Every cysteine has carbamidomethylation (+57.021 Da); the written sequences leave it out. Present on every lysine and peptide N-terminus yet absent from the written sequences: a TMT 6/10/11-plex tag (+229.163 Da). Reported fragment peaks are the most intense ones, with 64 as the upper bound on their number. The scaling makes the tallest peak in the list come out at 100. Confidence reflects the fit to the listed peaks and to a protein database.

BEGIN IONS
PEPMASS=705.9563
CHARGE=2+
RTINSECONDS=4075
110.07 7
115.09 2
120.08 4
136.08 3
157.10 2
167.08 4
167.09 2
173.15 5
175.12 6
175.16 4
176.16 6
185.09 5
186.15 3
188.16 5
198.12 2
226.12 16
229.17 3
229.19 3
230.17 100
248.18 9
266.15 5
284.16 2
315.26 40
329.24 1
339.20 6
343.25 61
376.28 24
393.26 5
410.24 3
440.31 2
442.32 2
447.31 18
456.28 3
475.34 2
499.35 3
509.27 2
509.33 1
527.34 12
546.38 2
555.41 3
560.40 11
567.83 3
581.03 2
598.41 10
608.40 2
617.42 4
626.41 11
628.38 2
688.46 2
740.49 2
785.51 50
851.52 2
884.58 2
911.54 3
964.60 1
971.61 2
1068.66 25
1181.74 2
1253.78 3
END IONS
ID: LPSVPQIAK 99%
Monoisotopic mass: 1409.9012 Da; Precursor error: -2.2 ppm; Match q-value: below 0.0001; Protein match: Rap1 GTPase-activating protein 2 (Rap1gap2, Q5SVL6); Organism: Mus musculus; Measured neutral mass: 1409.898 Da; Order taken from the database: none
What each peak is: int(PS-CO) (157.10); int(PS-H2O) (167.08); int(PS) (185.09); int(PQ-CO) (198.12); int(PQ) (226.12); whole tag (230.17); int(PSV-H2O) (266.15); int(PSV) (284.16); a(1) (315.26); int(PQI) (339.20); b(1) (343.25); y(1) (376.28); y(5)^2+ (393.26); int(PQIA) (410.24); b(2) (440.31); y(2) (447.31); a(3) (499.35); int(PSVPQ) (509.27); b(3)-H2O (509.33); b(3) (527.34); y(3) (560.40); a(4) (598.41); b(4)-H2O (608.40); b(4) (626.41); y(4) (688.46); y(5) (785.51); b(6) (851.52); y(6) (884.58); b(7) (964.60); y(7) (971.61); y(8) (1068.66)

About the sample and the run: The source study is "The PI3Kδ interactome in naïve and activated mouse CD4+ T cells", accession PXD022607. Taxon: Mus musculus. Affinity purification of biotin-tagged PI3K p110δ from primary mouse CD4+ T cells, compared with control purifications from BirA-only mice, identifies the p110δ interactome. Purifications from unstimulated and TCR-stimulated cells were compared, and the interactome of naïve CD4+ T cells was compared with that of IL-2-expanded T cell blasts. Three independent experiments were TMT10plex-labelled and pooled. Recorded for this sample: material: CD4+ T cell blasts; extract: streptavidin affinity purification; mixed: p110δ-AviTag vs control pull-down, unstimulated vs TCR-stimulated. Peptides were generated by digestion with trypsin. Fragmentation by HCD; spectra measured on Q Exactive Plus.